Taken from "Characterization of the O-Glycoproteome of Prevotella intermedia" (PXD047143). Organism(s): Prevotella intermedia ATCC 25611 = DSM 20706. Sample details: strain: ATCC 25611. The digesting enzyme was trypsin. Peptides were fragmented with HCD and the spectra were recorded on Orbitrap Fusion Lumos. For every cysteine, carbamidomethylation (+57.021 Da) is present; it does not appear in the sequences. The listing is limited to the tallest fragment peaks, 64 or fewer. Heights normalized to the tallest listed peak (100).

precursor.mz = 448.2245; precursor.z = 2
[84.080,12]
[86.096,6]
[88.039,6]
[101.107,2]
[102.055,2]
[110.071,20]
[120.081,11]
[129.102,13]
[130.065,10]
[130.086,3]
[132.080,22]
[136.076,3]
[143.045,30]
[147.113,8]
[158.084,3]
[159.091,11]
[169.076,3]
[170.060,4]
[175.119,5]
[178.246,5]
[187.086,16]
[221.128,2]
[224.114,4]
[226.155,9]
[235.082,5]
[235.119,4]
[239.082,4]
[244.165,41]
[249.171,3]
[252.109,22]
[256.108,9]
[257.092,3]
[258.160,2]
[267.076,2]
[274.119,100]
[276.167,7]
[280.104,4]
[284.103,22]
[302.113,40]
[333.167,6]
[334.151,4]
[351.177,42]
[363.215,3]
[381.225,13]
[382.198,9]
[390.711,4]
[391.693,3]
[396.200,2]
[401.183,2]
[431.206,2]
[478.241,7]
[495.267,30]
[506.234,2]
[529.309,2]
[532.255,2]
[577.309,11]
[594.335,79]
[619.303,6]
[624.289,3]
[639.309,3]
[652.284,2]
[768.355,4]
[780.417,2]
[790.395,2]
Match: DWVNHPK 0.99
Modifications: none
Monoisotopic mass: 894.4348 Da
Precursor mass error: -0.4 ppm
Explained intensity: 72%
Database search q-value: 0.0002
Neutral mass: 894.434 Da
Order taken from the database: none
Peak identities:
[84.080,12] = imm(K-NH3)
[86.096,6] = unassigned
[88.039,6] = a1
[101.107,2] = imm(K)
[102.055,2] = unassigned
[110.071,20] = imm(H)
[120.081,11] = unassigned
[129.102,13] = y1-H2O
[130.065,10] = unassigned
[130.086,3] = y1-NH3
[132.080,22] = unassigned
[136.076,3] = unassigned
[143.045,30] = unassigned
[147.113,8] = y1
[158.084,3] = unassigned
[159.091,11] = imm(W)
[169.076,3] = unassigned
[170.060,4] = unassigned
[175.119,5] = unassigned
[178.246,5] = unassigned
[187.086,16] = unassigned
[221.128,2] = unassigned
[224.114,4] = int. NH-CO
[226.155,9] = y2-H2O
[235.082,5] = unassigned
[235.119,4] = int. HP
[239.082,4] = unassigned
[244.165,41] = y2
[249.171,3] = unassigned
[252.109,22] = int. NH
[256.108,9] = unassigned
[257.092,3] = unassigned
[258.160,2] = unassigned
[267.076,2] = unassigned
[274.119,100] = a2
[276.167,7] = unassigned
[280.104,4] = unassigned
[284.103,22] = b2-H2O
[302.113,40] = b2
[333.167,6] = unassigned
[334.151,4] = unassigned
[351.177,42] = int. VNH
[363.215,3] = y3-H2O
[381.225,13] = y3
[382.198,9] = y6-NH3^2+
[390.711,4] = y6^2+
[391.693,3] = unassigned
[396.200,2] = unassigned
[401.183,2] = b3
[431.206,2] = unassigned
[478.241,7] = y4-NH3
[495.267,30] = y4
[506.234,2] = unassigned
[529.309,2] = unassigned
[532.255,2] = unassigned
[577.309,11] = y5-NH3
[594.335,79] = y5
[619.303,6] = unassigned
[624.289,3] = a5
[639.309,3] = unassigned
[652.284,2] = b5
[768.355,4] = unassigned
[780.417,2] = y6
[790.395,2] = unassigned